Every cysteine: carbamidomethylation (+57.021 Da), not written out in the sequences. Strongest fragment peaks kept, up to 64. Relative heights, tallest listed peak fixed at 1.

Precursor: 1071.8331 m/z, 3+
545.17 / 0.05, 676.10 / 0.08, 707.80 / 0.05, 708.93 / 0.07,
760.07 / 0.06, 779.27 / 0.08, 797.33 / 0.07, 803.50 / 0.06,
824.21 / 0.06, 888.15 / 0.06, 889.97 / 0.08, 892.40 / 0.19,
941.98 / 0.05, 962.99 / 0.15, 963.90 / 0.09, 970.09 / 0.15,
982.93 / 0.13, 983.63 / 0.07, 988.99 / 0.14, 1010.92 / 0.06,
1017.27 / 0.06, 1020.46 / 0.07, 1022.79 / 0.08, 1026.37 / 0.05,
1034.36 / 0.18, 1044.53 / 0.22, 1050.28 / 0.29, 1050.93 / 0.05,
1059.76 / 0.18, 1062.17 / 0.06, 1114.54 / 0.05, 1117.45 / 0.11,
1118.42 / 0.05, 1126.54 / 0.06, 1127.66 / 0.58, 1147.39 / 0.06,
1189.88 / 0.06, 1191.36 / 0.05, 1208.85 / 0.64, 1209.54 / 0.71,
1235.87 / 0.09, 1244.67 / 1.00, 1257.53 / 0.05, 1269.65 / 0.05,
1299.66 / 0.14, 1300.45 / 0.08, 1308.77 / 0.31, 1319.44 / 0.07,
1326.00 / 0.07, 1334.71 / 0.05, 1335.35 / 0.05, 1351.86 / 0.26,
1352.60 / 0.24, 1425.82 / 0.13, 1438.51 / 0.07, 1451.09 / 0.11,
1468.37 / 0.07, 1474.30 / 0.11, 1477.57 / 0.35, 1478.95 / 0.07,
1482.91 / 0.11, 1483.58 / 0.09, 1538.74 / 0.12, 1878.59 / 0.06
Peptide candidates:
  FTDM[Oxidation]SQAYDAEYQETVKQVASEMGLDLK (almost certain)
Monoisotopic mass: 3212.4530 Da | Bonds covered: 15 of 27 | Taxon: Trichococcus patagoniensis | Observed mass: 3212.477 Da | Residues the ladder does not order: F1-T2, D9-A10, Q13-E14, T15-A20, S21-E22, G24-D26, L27-K28
Identified fragments:
545.17,y5+
760.07,y14++
779.27,b7-H2O+
797.33,b7+
889.97,b15-H2O++
892.40,y8+
970.09,y17++
1034.36,y18++
1044.53,y10-H2O+
1117.45,b19-NH3++ or b19-H2O++
1127.66,y20++
1209.54,y21++
1235.87,y22-H2O++
1244.67,y22++
1257.53,b11-H2O+
1269.65,b22++
1299.66,y23-H2O++
1308.77,y23++
1335.35,b23++
1352.60,y24++
1425.82,y25++
1438.51,b12+
1474.30,y26-H2O++
1477.57,b26++
1483.58,y26++
1538.74,a13+

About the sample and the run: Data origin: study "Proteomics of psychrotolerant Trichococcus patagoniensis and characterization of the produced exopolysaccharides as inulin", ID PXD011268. Species of origin: Trichococcus patagoniensis. The sample: strain: DSM 18806T; material: cells; treatment: growth at 30 °C; extract: French press lysate, in-gel tryptic digest; fraction: gel slice c. Protease: trypsin. The measurements used LTQ Orbitrap as the mass spectrometer and CID for fragmentation. Fragment m/z values are accurate only to about 0.5.